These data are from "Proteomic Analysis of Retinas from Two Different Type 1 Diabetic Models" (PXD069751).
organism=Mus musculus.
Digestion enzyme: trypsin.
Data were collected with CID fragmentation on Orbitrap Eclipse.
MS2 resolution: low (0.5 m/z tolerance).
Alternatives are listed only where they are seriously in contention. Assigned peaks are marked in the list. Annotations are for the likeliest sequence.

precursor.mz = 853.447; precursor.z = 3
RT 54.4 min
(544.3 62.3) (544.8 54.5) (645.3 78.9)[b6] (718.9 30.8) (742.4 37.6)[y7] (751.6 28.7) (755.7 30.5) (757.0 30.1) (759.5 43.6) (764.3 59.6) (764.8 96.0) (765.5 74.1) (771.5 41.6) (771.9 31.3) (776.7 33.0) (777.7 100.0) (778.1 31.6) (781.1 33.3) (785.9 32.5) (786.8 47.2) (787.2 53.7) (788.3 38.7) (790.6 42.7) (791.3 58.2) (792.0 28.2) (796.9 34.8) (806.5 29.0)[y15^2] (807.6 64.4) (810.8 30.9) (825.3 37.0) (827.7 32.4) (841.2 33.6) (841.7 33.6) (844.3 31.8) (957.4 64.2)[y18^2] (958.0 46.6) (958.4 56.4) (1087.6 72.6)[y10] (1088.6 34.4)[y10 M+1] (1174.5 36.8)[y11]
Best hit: IFEVGVSQSPQVLSPTFGAQDPVR
Assignment confidence: 60%